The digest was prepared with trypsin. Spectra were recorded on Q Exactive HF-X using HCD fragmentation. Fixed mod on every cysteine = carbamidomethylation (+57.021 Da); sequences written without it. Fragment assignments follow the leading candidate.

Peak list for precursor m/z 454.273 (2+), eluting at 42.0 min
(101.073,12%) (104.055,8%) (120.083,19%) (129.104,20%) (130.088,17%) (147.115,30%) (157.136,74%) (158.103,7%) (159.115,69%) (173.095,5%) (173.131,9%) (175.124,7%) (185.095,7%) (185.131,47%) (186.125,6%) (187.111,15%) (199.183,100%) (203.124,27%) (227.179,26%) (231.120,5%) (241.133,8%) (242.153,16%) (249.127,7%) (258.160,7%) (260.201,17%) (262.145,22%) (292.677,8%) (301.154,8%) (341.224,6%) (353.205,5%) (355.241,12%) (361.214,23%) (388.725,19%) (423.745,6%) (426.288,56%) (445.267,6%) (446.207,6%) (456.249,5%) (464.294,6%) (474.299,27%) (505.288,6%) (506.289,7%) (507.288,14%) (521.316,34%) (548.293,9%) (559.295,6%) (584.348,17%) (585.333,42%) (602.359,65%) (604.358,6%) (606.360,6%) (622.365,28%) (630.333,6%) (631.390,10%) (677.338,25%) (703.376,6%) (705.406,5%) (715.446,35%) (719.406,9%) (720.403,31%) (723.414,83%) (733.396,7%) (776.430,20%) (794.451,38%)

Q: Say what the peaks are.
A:
y7 723.414
a2 157.136
b2 185.131
y8 794.451
y5 521.316
y1 147.115
y6 622.365
y1-18 129.104
F immonium 120.083
y8-18^2 388.725
y2 260.201
y1-17 130.088
parent-18^2 445.267
y6-18 604.358
b7-18 630.333
y4 464.294
y7-18 705.406
y7-18^2 353.205

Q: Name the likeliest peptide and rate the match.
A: LATTGGFLK [almost certain, 99%]

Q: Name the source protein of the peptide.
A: Signal transduction receptor, cyclic di-AMP binding (darA, A0A1D2KF89, Brochothrix thermosphacta), residues 30 to 38.

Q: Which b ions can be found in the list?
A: b2.

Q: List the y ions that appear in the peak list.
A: y1, y2, y4, y5, y6, y7 and y8.

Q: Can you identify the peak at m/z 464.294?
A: The peak at m/z 464.294 belongs to y4, i.e. the last 4 residues (GFLK), charge 1+.